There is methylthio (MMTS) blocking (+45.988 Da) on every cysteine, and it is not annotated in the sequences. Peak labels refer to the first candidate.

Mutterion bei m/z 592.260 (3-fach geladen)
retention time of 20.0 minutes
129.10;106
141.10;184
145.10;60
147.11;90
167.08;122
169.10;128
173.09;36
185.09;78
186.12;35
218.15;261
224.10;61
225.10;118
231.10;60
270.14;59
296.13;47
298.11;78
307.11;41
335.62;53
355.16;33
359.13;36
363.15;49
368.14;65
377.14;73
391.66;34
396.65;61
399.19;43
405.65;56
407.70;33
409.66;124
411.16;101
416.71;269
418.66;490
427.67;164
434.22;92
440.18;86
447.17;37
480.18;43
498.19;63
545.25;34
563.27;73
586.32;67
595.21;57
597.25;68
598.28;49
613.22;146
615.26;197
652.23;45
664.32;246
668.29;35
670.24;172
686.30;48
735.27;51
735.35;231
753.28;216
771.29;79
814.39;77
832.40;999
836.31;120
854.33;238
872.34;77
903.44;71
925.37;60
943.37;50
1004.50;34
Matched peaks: y(1)-H2O (129.10), internal-AP-CO (141.10), internal-TA-CO (145.10), y(1) (147.11), internal-AP (169.10), internal-TA (173.09), y(2) (218.15), b(2) (225.10), internal-TE (231.10), internal-TAP (270.14), b(3) (296.13), b(6)-H2O²⁺ (298.11), b(6)²⁺ (307.11), b(7)²⁺ (335.62), b(8)-H2O²⁺ (377.14), internal-PATE (399.19), y(8)-H2O²⁺ (407.70), b(4) (411.16), y(8)²⁺ (416.71), b(9)-H2O²⁺ (427.67), y(4) (434.22), internal-TETD (447.17), b(5)-H2O (480.18), b(5) (498.19), y(5)-H2O (545.25), y(5) (563.27), b(6)-H2O (595.21), b(6) (613.22), internal-PATETD (615.26), b(7)-H2O (652.23), y(6) (664.32), b(7) (670.24), y(7) (735.35), b(8)-H2O (753.28), b(8) (771.29), y(8)-H2O (814.39), y(8) (832.40), b(9)-H2O (854.33), b(9) (872.34), y(9) (903.44), b(10)-H2O (925.37), b(10) (943.37)
Possible sequences: {"HSADSDGTTAPATETDAK": "99%"}
PTMs: none
Intensity explained: 75%
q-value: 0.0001
Stretches of unproven order: H1-S2, T15-D16

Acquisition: The sample was taken from Marchantia polymorpha. The protease used was trypsin. The instrument in this experiment was Orbitrap Exploris 480; ions were fragmented by HCD.